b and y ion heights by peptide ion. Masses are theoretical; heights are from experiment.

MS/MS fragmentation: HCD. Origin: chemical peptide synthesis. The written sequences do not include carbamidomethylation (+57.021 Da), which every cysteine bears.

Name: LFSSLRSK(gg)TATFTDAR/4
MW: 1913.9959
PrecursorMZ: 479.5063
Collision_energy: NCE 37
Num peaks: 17
175.119 17 y1
231.619 2 y4++
246.156 100 y2
261.160 10 b2
361.183 21 y3
462.231 38 y4
485.265 1 b12+++
548.308 7 b5
609.299 30 y5
684.355 2 y11++
710.347 21 y6
727.394 1 b12++
740.897 4 y12++
781.384 10 y7
784.413 12 y13++
827.929 12 y14++
882.432 7 y8

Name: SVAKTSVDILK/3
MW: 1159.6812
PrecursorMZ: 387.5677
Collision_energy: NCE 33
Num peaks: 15
147.113 72 y1
187.108 38 b2
258.145 7 b3
260.197 69 y2
373.281 28 y3
388.232 7 y7++
452.279 10 y8++
487.287 3 b5
488.308 38 y4
574.320 7 b6
587.376 10 y5
674.408 34 y6
775.456 100 y7
788.415 3 b8
903.551 7 y8

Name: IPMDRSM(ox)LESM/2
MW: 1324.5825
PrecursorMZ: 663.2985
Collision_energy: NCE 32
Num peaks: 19
150.058 55 y1
211.144 23 b2
237.090 100 y2
342.185 5 b3
366.133 6 y3
424.194 49 b7++
457.212 9 b4
480.736 6 b8++
545.257 13 b9++
588.773 8 b10++
606.757 64 y10++
847.380 44 b7
869.386 11 y7
960.464 16 b8
984.412 23 y8
1089.507 40 b9
1115.453 57 y9
1176.539 8 b10
1212.506 82 y10

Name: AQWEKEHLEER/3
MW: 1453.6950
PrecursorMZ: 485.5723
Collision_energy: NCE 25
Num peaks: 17
175.119 2 y1
200.103 22 b2
304.162 5 y2
342.177 2 y5++
386.182 1 b3
433.204 5 y3
455.214 4 b7++
470.746 10 y7++
511.756 1 b8++
535.267 12 y8++
546.288 6 y4
576.278 1 b9++
628.307 100 y9++
683.347 4 y5
692.336 1 y10++
812.390 2 y6
940.485 2 y7

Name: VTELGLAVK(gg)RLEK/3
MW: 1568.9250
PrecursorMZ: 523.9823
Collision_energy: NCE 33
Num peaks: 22
147.113 9 y1
201.123 24 b2
276.155 4 y2
330.166 4 b3
389.239 2 y3
394.243 1 y5++
443.777 4 y6++
479.296 14 y7++
535.838 11 y8++
545.341 7 y4
564.348 61 y9++
620.890 64 y10++
647.896 2 b11++
684.393 3 b7
685.412 88 y11++
735.936 100 y12++
787.478 15 y5
886.547 15 y6
957.584 24 y7
1070.668 4 y8
1127.690 13 y9
1240.774 3 y10